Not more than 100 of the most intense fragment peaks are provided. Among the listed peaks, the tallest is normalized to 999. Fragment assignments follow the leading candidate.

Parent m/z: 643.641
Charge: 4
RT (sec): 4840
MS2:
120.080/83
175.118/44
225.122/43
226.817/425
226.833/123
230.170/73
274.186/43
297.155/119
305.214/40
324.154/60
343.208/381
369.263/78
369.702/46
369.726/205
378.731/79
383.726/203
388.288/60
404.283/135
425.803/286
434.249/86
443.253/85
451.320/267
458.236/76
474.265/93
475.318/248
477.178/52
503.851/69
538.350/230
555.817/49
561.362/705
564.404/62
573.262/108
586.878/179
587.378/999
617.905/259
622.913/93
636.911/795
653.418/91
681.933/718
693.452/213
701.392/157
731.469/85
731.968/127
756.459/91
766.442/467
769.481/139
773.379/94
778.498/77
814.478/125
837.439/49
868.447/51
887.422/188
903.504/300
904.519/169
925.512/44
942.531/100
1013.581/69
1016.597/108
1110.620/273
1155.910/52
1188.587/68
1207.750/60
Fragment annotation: 681.93 b8++, 561.36 b5++, 1110.62 y10, 617.91 b6++, 701.39 y6, 731.97 b9++ 13C, 814.48 y7, 297.16 PAQ internal, 942.53 y8, 474.27 y4, 653.42 b7++, 731.47 b9++, 369.26 b1++, 503.85 b4++, 1013.58 y9, 555.82 y10++, 925.51 y8-NH3, 175.12 y1, 274.19 y2, 305.21 cleaved tag
Putative peptide: (tmtpro)-K(tmtpro)VVADIAGVPAQINIAEVR (almost certain, 99%)
Formula: C103[13C]14H201N27[15N]4O32; Calculated mass: 2570.5405 Da; Bonds covered: 14 of 18; Order not shown by the fragments: V2-A4, N14-I15, A16-E17
Apparently also in the isolation window: (tmtpro)-K(tmtpro)IPPEVLTSLNSIDDPAR, 4+, precursor 644.13. Ions: 343.21 y3, 458.24 y4, 573.26 y5, 773.38 y7, 887.42 y8, 1188.59 y11

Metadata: enzyme=trypsin. Spectrometer: Orbitrap Fusion Lumos.